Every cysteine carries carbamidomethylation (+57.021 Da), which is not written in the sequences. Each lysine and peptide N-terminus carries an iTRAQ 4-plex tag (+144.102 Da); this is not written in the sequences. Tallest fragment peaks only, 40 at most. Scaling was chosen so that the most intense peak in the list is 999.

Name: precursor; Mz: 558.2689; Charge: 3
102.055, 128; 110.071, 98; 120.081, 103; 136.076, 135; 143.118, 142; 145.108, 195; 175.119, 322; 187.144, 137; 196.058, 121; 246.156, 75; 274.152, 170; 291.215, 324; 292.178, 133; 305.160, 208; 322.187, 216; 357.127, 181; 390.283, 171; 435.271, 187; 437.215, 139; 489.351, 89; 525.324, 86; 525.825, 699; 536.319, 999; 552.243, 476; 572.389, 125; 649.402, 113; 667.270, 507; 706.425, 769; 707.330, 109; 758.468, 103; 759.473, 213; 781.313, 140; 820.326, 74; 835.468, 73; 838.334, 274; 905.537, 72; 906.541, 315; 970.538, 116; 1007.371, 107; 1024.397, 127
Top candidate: EYDDNGEGITIFR, 0.99
Molecular formula: C70[13C]3H109N18[15N]O26
Precursor error: -0.8 ppm
Bonds covered: 12 of 12
Protein match: Protein disulfide-isomerase A3 (Pdia3, P27773)
Protein positions: 195-207
Taxon: Mus musculus
Neutral mass: 1671.785 Da
Explained peaks:
102.055, 128 imm(E); 110.071, 98 ?; 120.081, 103 imm(F); 136.076, 135 imm(Y); 143.118, 142 ?; 145.108, 195 intact tag; 175.119, 322 y1; 187.144, 137 ?; 196.058, 121 ?; 246.156, 75 a1; 274.152, 170 b1; 291.215, 324 ?; 292.178, 133 ?; 305.160, 208 y2-NH3; 322.187, 216 y2; 357.127, 181 ?; 390.283, 171 ?; 435.271, 187 y3; 437.215, 139 b2; 489.351, 89 ?; 525.324, 86 ?; 525.825, 699 ?; 536.319, 999 y4; 552.243, 476 b3; 572.389, 125 ?; 649.402, 113 y5; 667.270, 507 b4; 706.425, 769 y6; 707.330, 109 ?; 758.468, 103 ?; 759.473, 213 ?; 781.313, 140 b5; 820.326, 74 b6-H2O; 835.468, 73 y7; 838.334, 274 b6; 905.537, 72 ?; 906.541, 315 ?; 970.538, 116 ?; 1007.371, 107 b8-NH3; 1024.397, 127 b8

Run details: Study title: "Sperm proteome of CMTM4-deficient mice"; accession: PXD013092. The sample was prepared from Mus musculus. Conditions of this sample: material: sperm; itraq mix: Cmtm4 knockout and wild type. The protein sample was treated with trypsin for digestion. The instrument was Q Exactive.